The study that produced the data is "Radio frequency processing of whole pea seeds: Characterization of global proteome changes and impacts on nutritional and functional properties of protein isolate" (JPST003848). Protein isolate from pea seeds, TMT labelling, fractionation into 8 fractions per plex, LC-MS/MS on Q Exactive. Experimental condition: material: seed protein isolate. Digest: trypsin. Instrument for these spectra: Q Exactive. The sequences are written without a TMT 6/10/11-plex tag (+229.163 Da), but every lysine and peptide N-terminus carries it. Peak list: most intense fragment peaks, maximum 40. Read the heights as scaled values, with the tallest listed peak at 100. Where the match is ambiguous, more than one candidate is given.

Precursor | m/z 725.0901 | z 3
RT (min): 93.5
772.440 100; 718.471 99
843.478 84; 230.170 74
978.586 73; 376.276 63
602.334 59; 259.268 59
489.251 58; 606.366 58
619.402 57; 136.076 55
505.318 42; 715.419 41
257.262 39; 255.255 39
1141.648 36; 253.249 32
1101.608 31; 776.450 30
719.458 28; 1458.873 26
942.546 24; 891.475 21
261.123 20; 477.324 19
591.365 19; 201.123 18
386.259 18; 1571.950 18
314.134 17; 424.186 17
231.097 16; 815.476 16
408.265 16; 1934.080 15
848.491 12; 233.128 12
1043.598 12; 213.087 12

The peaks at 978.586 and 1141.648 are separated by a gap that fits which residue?
A residue mass of 163.063, that of tyrosine (Y), matches the observed gap of 163.062.

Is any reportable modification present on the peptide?
Modifications to report: none.

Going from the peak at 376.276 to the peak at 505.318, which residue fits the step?
The distance between the peaks is 129.042, which fits the residue mass of glutamate (E), 129.043.

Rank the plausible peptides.
YILVPYYLAELTEK
ID confidence: 99%

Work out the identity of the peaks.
[(136.08, "imm(Y)"), (230.17, "cleaved tag"), (376.28, "y1+"), (424.19, "internal PYY"), (505.32, "y2+"), (606.37, "y3+"), (619.40, "b3+"), (718.47, "b4+"), (848.49, "y5+"), (978.59, "b6+"), (1141.65, "b7+")]
Looks chimeric with: GSDILGAVTETVSDIGSSMIKPIDNANTK, 5+, precursor 725.00. Ions: y2+ 477.32, b3+ 489.25, y3+ 591.37, b4+ 602.33, b5+ 715.42, b6+ 772.44, y5+ 776.45, b7+ 843.48, y6+ 891.48, b8+ 942.55, b9+ 1043.60, y8+ 1101.61, y9+ 1458.87, y10+ 1571.95, y14+ 1934.08